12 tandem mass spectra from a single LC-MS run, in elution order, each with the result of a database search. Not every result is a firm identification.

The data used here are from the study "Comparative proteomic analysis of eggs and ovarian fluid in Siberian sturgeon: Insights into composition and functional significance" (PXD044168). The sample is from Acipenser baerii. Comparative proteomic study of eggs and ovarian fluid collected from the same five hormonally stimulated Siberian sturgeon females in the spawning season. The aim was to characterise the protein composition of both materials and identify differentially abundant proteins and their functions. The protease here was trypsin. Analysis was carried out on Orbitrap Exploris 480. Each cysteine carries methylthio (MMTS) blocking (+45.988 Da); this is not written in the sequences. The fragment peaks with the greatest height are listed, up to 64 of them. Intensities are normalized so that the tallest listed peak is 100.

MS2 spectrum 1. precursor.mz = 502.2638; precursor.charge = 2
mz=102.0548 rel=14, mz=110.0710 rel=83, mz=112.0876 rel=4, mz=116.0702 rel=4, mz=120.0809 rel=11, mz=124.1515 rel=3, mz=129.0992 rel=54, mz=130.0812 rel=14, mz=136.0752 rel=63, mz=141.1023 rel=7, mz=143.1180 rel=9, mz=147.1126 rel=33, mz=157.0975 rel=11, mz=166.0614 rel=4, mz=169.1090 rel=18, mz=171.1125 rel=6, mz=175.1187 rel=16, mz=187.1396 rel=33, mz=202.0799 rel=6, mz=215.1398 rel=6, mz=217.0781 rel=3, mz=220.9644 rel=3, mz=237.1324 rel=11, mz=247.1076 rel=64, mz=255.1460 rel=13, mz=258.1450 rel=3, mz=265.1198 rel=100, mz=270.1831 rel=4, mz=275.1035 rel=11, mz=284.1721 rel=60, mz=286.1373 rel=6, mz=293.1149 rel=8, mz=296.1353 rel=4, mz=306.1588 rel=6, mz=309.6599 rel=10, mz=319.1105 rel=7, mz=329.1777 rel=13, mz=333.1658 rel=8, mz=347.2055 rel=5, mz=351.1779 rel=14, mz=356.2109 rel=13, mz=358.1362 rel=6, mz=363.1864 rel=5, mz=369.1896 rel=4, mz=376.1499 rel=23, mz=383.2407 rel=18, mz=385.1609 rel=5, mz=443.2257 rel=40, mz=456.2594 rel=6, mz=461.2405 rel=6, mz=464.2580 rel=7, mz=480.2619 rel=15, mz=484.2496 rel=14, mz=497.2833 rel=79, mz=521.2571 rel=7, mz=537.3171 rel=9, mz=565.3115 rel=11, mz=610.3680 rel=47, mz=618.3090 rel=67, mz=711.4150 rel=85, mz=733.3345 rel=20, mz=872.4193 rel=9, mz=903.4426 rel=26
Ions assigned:
| m/z | ion |
|---|---|
| 147.1126 | y1 |
| 284.1721 | y2 |
| 383.2407 | y3 |
| 497.2833 | y4 |
| 610.3680 | y5 |
| 711.4150 | y6 |
| 356.2109 | y6^2+ |
| 293.1149 | b2 |
| 480.2619 | y4-17 |
| 347.2055 | y6-18^2+ |
| 275.1035 | b2-18 |
| 376.1499 | b3-18 |
| 102.0548 | a1 |
| 265.1198 | a2 |
| 215.1398 | internal TI |
| 237.1324 | internal VH |
| 351.1779 | internal NVH |
| 110.0710 | immonium H |
| 136.0752 | immonium Y |
Putative IDs:
#1 EYTINVHK: 99%
Precursor error: -0.4 ppm; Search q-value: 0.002; Measured neutral mass: 1002.513 Da; Order not shown by the fragments: E1-Y2

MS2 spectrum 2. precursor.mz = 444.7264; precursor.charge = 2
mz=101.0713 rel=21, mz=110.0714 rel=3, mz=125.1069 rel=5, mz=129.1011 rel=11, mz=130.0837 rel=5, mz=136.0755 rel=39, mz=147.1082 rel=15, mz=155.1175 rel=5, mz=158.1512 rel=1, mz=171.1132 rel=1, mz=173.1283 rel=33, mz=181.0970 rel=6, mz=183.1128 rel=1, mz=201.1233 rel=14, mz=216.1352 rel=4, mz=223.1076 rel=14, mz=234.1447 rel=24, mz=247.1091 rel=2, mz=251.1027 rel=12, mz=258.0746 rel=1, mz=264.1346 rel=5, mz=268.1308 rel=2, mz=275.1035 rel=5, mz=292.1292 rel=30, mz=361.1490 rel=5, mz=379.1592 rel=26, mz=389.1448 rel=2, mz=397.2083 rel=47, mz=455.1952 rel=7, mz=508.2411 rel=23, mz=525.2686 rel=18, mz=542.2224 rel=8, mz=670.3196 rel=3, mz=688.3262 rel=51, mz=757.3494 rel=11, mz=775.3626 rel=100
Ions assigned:
| m/z | ion |
|---|---|
| 234.1447 | y2 |
| 397.2083 | y3 |
| 525.2686 | y4 |
| 688.3262 | y5 |
| 775.3626 | y6 |
| 201.1233 | b2 |
| 129.1011 | y1-18 |
| 216.1352 | y2-18 |
| 508.2411 | y4-17 |
| 670.3196 | y5-18 |
| 757.3494 | y6-18 |
| 183.1128 | b2-18 |
| 173.1283 | a2 |
| 223.1076 | internal SY-28 |
| 251.1027 | internal SY |
| 264.1346 | internal YQ-28 |
| 292.1292 | internal YQ |
| 361.1490 | internal SYQ-18 |
| 379.1592 | internal SYQ |
| 455.1952 | internal YQY |
| 542.2224 | internal SYQY |
| 101.0713 | immonium Q |
| 136.0755 | immonium Y |
Putative IDs:
#1 LSYQYSK: 99%
Precursor error: -0.7 ppm; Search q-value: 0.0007; Measured neutral mass: 887.438 Da; Order not shown by the fragments: S6-K7

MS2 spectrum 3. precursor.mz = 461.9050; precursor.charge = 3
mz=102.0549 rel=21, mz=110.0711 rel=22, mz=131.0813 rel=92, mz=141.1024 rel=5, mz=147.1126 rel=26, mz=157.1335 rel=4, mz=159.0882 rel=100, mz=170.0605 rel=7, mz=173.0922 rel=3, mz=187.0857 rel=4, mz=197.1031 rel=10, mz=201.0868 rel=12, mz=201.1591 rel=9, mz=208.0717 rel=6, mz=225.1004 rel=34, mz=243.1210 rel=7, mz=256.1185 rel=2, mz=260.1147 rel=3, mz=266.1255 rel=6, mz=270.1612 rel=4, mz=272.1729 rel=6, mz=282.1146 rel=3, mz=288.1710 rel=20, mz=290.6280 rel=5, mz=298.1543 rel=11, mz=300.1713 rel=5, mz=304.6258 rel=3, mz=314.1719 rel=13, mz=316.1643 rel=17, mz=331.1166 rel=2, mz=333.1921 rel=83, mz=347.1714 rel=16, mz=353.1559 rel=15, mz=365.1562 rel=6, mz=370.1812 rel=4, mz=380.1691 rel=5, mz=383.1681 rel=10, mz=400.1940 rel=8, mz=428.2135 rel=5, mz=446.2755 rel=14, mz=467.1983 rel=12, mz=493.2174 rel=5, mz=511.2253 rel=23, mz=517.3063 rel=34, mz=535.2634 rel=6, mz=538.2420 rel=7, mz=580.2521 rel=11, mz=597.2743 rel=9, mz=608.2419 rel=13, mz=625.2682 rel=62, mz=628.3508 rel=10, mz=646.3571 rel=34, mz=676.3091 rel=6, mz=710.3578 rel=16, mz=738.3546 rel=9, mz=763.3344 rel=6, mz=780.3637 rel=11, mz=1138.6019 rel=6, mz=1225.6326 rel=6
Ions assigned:
| m/z | ion |
|---|---|
| 147.1126 | y1 |
| 333.1921 | y2 |
| 446.2755 | y3 |
| 646.3571 | y5 |
| 1138.6019 | y9 |
| 1225.6326 | y10 |
| 383.1681 | b4 |
| 511.2253 | b5 |
| 256.1185 | b5^2+ |
| 625.2682 | b6 |
| 738.3546 | b7 |
| 316.1643 | y2-17 |
| 628.3508 | y5-18 |
| 365.1562 | b4-18 |
| 493.2174 | b5-18 |
| 608.2419 | b6-17 |
| 304.6258 | b6-17^2+ |
| 131.0813 | a2 |
| 597.2743 | a6 |
| 710.3578 | a7 |
| 173.0922 | internal EA-28 |
| 197.1031 | internal SH-28 |
| 201.0868 | internal EA |
| 225.1004 | internal SH |
| 266.1255 | internal HQ |
| 300.1713 | internal IW |
| 314.1719 | internal IEA |
| 353.1559 | internal SHQ |
| 380.1691 | internal HQN |
| 428.2135 | internal NIEA |
| 467.1983 | internal SHQN |
| 102.0549 | immonium E |
| 110.0711 | immonium H |
Putative IDs:
#1 SASHQNIEAIWK: 99%
Precursor error: -0.8 ppm; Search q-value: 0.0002; Measured neutral mass: 1382.693 Da; Order not shown by the fragments: S1-A2, E8-A9

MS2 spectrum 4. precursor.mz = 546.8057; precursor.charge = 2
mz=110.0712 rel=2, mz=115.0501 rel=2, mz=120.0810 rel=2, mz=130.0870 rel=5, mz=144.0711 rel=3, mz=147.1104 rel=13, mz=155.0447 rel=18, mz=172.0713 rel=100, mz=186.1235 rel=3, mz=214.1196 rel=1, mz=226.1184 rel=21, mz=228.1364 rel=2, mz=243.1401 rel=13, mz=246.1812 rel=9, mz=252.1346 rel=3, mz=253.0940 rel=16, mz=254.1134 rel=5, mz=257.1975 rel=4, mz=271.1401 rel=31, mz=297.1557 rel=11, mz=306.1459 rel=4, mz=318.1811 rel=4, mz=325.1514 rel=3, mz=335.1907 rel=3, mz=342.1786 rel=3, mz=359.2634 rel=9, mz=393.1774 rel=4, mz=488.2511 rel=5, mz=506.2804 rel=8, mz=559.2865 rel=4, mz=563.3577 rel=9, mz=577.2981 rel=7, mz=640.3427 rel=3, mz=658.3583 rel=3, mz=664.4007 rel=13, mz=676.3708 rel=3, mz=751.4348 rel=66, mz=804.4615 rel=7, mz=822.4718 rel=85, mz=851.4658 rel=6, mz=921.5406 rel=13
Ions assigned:
| m/z | ion |
|---|---|
| 147.1104 | y1 |
| 246.1812 | y2 |
| 359.2634 | y3 |
| 563.3577 | y5 |
| 664.4007 | y6 |
| 751.4348 | y7 |
| 822.4718 | y8 |
| 921.5406 | y9 |
| 172.0713 | b2 |
| 271.1401 | b3 |
| 342.1786 | b4 |
| 130.0870 | y1-17 |
| 804.4615 | y8-18 |
| 155.0447 | b2-17 |
| 254.1134 | b3-17 |
| 325.1514 | b4-17 |
| 186.1235 | internal NV-28 |
| 214.1196 | internal NV |
| 306.1459 | internal TGF |
| 318.1811 | internal GFL |
| 393.1774 | internal STGF |
| 120.0810 | immonium F |
Putative IDs:
#1 GNVASTGFLVK: 99%
Precursor error: -0.6 ppm; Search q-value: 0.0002; Measured neutral mass: 1091.597 Da; Order not shown by the fragments: G1-N2, G7-F8

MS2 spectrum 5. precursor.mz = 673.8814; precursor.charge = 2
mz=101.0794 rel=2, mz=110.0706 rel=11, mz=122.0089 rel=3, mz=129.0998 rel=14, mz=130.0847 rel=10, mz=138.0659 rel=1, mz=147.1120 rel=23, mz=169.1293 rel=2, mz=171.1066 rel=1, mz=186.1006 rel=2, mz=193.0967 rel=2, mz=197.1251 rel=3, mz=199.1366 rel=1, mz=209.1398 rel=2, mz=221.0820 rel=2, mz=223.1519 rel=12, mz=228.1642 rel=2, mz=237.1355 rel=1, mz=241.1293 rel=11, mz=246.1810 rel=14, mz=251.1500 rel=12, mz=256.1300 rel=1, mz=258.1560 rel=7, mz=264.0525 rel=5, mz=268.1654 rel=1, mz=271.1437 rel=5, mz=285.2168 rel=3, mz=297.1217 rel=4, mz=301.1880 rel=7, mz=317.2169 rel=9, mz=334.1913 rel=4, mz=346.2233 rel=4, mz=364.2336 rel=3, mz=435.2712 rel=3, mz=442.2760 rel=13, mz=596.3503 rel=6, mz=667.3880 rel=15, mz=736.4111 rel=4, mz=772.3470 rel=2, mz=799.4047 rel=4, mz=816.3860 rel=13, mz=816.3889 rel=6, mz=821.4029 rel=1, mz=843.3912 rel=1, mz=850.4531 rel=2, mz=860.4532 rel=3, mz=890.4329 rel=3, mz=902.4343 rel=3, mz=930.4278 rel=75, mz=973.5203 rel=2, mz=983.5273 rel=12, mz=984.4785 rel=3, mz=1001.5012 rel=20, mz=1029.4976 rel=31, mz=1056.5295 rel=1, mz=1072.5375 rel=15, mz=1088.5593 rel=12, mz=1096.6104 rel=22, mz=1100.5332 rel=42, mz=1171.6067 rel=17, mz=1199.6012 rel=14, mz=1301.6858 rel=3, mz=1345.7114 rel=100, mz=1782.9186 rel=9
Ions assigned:
| m/z | ion |
|---|---|
| 442.2760 | y4 |
| 799.4047 | y7 |
| 983.5273 | y9 |
| 1096.6104 | y10 |
| 251.1500 | b2 |
| 364.2336 | b3 |
| 435.2712 | b4 |
| 596.3503 | y11-18^2+ |
| 346.2233 | b3-18 |
| 223.1519 | a2 |
| 110.0706 | immonium H |
Putative IDs:
#1 HLIAINQDPLGR: 90%
Precursor error: +1.2 ppm; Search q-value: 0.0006; Measured neutral mass: 1345.748 Da; Order not shown by the fragments: H1-L2, N6-D8, P9-R12

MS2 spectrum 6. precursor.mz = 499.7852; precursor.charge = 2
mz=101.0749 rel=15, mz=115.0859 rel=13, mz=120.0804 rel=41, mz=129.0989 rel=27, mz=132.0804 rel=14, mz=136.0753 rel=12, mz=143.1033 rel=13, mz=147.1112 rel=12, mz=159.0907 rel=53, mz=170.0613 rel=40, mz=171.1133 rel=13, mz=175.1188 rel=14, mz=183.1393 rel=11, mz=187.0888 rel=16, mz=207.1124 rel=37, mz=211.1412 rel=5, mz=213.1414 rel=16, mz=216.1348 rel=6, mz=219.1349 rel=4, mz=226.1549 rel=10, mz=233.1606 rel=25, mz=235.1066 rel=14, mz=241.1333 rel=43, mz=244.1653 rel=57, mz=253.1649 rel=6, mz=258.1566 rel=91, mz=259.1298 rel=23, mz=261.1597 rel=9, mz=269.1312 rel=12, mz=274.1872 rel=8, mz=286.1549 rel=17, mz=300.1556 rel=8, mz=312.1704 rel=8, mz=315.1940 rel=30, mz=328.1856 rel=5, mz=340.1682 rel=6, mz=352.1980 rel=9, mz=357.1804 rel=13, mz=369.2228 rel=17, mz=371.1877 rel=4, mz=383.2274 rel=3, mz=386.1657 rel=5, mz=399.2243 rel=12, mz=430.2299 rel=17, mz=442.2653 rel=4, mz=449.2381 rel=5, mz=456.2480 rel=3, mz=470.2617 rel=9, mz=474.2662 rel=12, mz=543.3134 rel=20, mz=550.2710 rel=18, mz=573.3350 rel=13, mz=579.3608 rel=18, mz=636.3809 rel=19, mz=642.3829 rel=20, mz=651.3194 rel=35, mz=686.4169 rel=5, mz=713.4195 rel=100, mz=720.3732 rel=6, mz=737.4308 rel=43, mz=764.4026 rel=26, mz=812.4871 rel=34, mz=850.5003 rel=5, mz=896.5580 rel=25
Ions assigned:
| m/z | ion |
|---|---|
| 147.1112 | y1 |
| 244.1653 | y2 |
| 430.2299 | y4 |
| 543.3134 | y5 |
| 642.3829 | y6 |
| 713.4195 | y7 |
| 812.4871 | y8 |
| 286.1549 | b2 |
| 226.1549 | y2-18 |
| 258.1566 | a2 |
| 300.1556 | internal IDA |
| 328.1856 | internal VID |
| 399.2243 | internal AVID |
| 159.0907 | immonium W |
Putative IDs:
#1 WVAVIDAPK: 70%
#2 WVAVLDAPK: 30%
Mass alone cannot separate the I and L versions.
Measured neutral mass: 997.556 Da

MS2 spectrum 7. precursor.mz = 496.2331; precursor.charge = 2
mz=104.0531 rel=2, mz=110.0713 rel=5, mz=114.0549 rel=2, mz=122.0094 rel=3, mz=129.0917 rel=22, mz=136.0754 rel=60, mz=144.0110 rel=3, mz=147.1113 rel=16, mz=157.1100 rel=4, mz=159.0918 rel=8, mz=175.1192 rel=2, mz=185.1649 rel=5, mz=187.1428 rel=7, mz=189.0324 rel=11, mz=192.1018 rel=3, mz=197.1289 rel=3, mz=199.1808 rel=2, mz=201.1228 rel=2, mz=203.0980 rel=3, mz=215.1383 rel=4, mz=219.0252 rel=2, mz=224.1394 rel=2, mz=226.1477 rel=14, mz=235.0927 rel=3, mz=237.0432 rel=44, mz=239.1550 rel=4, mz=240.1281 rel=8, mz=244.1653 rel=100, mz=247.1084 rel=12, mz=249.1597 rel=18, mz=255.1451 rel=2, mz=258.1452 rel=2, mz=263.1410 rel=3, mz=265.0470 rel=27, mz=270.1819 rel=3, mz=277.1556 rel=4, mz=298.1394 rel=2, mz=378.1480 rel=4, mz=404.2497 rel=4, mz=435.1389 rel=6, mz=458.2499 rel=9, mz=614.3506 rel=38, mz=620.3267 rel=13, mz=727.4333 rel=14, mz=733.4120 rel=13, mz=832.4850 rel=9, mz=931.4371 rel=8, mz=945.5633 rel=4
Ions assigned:
| m/z | ion |
|---|---|
| 147.1113 | y1 |
| 244.1653 | y2 |
| 614.3506 | y6 |
| 727.4333 | y7 |
| 435.1389 | b4 |
| 270.1819 | internal LGV |
Putative IDs:
#1 DCLGVVDPK: 95%
Precursor error: +0.2 ppm; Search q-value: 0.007; Measured neutral mass: 990.452 Da; Order not shown by the fragments: D1-C2, V5-D7

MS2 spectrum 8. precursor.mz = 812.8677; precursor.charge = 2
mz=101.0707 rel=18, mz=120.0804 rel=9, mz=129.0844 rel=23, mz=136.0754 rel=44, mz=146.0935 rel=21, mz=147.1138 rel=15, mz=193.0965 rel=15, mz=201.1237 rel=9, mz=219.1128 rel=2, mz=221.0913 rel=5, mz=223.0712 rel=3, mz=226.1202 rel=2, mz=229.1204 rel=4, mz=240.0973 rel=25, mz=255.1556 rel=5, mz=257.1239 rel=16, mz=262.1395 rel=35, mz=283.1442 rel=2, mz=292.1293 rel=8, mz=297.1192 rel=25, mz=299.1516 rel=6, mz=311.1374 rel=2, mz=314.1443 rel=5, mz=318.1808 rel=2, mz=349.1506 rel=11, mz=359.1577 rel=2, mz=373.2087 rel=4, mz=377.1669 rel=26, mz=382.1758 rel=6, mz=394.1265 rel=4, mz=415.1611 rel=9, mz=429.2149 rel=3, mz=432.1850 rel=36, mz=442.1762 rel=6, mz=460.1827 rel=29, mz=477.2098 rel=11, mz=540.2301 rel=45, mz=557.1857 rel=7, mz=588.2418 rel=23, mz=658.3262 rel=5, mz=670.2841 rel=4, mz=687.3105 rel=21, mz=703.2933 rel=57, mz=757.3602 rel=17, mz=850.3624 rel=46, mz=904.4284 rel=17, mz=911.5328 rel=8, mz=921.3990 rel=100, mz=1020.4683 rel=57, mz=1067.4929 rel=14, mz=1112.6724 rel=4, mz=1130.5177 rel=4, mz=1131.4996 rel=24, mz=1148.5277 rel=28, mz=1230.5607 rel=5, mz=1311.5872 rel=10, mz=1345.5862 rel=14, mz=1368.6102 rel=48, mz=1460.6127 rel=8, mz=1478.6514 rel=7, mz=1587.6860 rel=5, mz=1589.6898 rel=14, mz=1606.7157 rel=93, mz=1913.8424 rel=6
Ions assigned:
| m/z | ion |
|---|---|
| 147.1138 | y1 |
| 262.1395 | y2 |
| 377.1669 | y3 |
| 540.2301 | y4 |
| 703.2933 | y5 |
| 850.3624 | y6 |
| 921.3990 | y7 |
| 1020.4683 | y8 |
| 1148.5277 | y9 |
| 1311.5872 | y10 |
| 1368.6102 | y11 |
| 257.1239 | b2 |
| 314.1443 | b3 |
| 477.2098 | b4 |
| 359.1577 | y3-18 |
| 1130.5177 | y9-18 |
| 1131.4996 | y9-17 |
| 240.0973 | b2-17 |
| 297.1192 | b3-17 |
| 460.1827 | b4-17 |
| 588.2418 | b5-17 |
| 687.3105 | b6-17 |
| 757.3602 | b7-18 |
| 904.4284 | b8-18 |
| 1067.4929 | b9-18 |
| 1230.5607 | b10-18 |
| 1345.5862 | b11-18 |
| 1460.6127 | b12-18 |
| 101.0707 | a1 |
| 193.0965 | internal GY-28 |
| 219.1128 | internal AF |
| 221.0913 | internal GY |
| 283.1442 | internal FY-28 |
| 292.1293 | internal YQ |
| 311.1374 | internal FY |
| 318.1808 | internal VAF |
| 349.1506 | internal QGY |
| 382.1758 | internal AFY |
| 394.1265 | internal YDD |
| 557.1857 | internal YYDD |
| 120.0804 | immonium F |
| 136.0754 | immonium Y |
Putative IDs:
#1 QQGYQVAFYYDDK: 99%
Precursor error: +0.2 ppm; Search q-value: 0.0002; Measured neutral mass: 1623.721 Da; Order not shown by the fragments: none

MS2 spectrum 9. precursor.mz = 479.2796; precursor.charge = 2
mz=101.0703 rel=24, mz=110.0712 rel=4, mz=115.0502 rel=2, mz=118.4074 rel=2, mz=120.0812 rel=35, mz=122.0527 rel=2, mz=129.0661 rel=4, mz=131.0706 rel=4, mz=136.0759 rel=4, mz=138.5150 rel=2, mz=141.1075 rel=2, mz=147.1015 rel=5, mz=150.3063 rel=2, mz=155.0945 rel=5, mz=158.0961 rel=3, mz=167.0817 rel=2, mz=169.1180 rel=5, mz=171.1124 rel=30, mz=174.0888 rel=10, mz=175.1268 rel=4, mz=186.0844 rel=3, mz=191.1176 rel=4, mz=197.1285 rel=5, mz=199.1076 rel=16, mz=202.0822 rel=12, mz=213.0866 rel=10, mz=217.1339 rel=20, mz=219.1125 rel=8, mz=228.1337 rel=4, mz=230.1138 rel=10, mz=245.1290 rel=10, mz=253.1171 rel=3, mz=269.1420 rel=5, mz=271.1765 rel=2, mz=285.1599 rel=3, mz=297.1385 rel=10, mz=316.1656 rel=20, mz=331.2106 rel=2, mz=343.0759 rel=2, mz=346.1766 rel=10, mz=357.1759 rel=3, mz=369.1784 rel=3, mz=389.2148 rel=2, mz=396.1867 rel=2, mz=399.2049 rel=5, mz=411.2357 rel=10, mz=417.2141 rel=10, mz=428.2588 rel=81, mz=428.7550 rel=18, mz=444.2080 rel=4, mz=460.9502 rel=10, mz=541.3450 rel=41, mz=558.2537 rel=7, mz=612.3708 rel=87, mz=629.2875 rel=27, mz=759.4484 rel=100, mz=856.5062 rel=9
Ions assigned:
| m/z | ion |
|---|---|
| 331.2106 | y3 |
| 428.2588 | y4 |
| 541.3450 | y5 |
| 271.1765 | y5^2+ |
| 612.3708 | y6 |
| 759.4484 | y7 |
| 856.5062 | y8 |
| 428.7550 | y8^2+ |
| 199.1076 | b2 |
| 346.1766 | b3 |
| 417.2141 | b4 |
| 411.2357 | y4-17 |
| 399.2049 | b4-18 |
| 171.1124 | a2 |
| 389.2148 | a4 |
| 191.1176 | internal FA-28 |
| 197.1285 | internal PV |
| 217.1339 | internal PF-28 |
| 219.1125 | internal FA |
| 245.1290 | internal PF |
| 316.1656 | internal PFA |
| 120.0812 | immonium F |
Putative IDs:
#1 TPFALPVGR: 99%
Precursor error: +0.3 ppm; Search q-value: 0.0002; Measured neutral mass: 956.545 Da; Order not shown by the fragments: V7-R9

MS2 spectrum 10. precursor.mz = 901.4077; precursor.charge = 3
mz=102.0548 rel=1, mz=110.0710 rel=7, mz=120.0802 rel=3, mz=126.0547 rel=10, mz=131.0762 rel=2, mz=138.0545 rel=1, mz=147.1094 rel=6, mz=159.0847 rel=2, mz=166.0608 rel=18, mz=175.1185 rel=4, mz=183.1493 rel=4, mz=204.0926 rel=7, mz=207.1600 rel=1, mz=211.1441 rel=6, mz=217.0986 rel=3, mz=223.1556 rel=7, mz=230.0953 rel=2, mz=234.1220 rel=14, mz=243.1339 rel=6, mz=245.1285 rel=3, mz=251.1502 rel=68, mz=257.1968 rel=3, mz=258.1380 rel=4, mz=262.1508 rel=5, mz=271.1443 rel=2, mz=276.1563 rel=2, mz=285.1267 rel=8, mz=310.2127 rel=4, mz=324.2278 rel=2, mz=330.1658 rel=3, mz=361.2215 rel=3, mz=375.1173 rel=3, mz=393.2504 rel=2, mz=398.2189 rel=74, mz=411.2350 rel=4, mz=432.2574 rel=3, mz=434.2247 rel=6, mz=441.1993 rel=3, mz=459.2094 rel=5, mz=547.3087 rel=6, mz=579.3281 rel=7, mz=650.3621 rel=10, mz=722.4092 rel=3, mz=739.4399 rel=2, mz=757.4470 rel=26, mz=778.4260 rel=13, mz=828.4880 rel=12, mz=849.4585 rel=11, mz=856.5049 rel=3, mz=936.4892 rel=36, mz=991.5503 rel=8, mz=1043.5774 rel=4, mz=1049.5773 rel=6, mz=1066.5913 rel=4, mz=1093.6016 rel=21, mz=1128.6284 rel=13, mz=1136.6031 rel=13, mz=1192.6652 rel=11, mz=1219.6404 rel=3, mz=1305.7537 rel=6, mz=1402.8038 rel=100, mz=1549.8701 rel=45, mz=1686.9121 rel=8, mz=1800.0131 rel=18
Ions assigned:
| m/z | ion |
|---|---|
| 175.1185 | y1 |
| 262.1508 | y2 |
| 361.2215 | y3 |
| 432.2574 | y4 |
| 579.3281 | y5 |
| 650.3621 | y6 |
| 778.4260 | y7 |
| 849.4585 | y8 |
| 936.4892 | y9 |
| 1049.5773 | y10 |
| 1136.6031 | y11 |
| 243.1339 | b2 |
| 330.1658 | b3 |
| 459.2094 | b4 |
| 1219.6404 | y12-64 |
| 441.1993 | b4-18 |
| 102.0548 | immonium E |
| 120.0802 | immonium F |
Putative IDs:
#1 IESEPCQQETEVM(ox)SLSAQAFAVSR: 99%
Precursor error: -0.8 ppm; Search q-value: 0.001; Measured neutral mass: 2701.201 Da; Order not shown by the fragments: I1-E2, P5-M13
Probably co-isolated: IHFPLVTYAPIISAEK [z=2] - b2 251.1502, y2 276.1563, b3 398.2189, y4 434.2247, y5 547.3087, y7 757.4470, y8 828.4880, y9 991.5503

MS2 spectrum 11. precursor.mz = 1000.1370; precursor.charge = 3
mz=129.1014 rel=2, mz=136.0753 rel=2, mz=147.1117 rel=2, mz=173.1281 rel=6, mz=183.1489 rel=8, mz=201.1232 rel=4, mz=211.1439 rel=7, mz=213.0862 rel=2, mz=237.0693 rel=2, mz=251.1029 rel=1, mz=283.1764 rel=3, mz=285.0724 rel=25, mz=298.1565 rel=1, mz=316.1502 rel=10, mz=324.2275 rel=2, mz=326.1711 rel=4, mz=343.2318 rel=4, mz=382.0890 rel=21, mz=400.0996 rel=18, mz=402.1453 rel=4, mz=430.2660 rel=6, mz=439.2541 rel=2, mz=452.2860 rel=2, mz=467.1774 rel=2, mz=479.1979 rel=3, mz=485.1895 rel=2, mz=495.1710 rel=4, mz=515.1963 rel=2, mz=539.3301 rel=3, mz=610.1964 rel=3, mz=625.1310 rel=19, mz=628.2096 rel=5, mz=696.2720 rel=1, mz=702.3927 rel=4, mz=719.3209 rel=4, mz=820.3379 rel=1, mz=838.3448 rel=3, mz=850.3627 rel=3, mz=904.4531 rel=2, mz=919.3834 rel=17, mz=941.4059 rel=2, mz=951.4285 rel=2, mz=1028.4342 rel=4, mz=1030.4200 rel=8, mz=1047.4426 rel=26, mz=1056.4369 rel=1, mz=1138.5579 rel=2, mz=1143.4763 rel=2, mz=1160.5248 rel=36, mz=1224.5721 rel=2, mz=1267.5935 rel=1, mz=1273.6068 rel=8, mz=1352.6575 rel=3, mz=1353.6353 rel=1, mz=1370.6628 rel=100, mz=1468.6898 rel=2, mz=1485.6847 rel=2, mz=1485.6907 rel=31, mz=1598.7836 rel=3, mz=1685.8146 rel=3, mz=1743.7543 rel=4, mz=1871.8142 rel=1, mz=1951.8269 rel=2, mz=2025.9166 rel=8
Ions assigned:
| m/z | ion |
|---|---|
| 539.3301 | y5 |
| 702.3927 | y6 |
| 904.4531 | y8 |
| 1138.5579 | y10 |
| 1267.5935 | y11 |
| 1743.7543 | y15 |
| 2025.9166 | y18 |
| 136.0753 | immonium Y |
Putative IDs:
#1 SGDAAIVDMIPGKPMCVESFSDYPPLGR: 50%
#2 SGDAAIVNMIPGKPMCVESFSDYPPLGR at M+1: 35%
Another sequence also explains some of the peaks.
Measured neutral mass: 2997.389 Da

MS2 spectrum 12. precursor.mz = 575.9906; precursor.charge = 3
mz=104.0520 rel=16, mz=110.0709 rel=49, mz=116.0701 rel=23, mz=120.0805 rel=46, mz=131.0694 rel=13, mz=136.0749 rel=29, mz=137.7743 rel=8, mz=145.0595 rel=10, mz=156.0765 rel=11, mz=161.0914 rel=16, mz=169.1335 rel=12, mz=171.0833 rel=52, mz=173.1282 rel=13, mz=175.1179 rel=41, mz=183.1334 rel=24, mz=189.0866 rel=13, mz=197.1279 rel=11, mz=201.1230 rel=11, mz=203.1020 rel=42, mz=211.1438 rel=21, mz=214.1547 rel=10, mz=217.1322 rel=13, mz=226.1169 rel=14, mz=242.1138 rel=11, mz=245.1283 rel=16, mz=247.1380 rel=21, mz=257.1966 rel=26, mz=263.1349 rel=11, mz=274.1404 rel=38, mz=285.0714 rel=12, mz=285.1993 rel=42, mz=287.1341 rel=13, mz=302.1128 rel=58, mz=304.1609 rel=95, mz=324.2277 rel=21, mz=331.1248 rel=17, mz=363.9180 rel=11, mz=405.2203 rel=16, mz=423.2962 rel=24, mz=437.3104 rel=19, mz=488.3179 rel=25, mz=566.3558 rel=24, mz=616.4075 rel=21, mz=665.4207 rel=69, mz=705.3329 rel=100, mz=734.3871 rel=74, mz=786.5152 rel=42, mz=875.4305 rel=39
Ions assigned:
| m/z | ion |
|---|---|
| 175.1179 | y1 |
| 405.2203 | y3 |
| 705.3329 | y6 |
| 875.4305 | y8 |
| 197.1279 | b2 |
| 423.2962 | b4 |
| 665.4207 | b6 |
| 169.1335 | a2 |
| 324.2277 | internal PLL |
| 437.3104 | internal PLLL |
| 566.3558 | internal PLLLE |
| 104.0520 | immonium M |
Putative IDs:
#1 VPLLLEVSGLEGNMVR: 90%
Precursor error: +0.3 ppm; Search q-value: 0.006; Measured neutral mass: 1724.950 Da; Order not shown by the fragments: V1-P2, L5-E6, V7-S8, G9-L10, E11-N13, M14-V15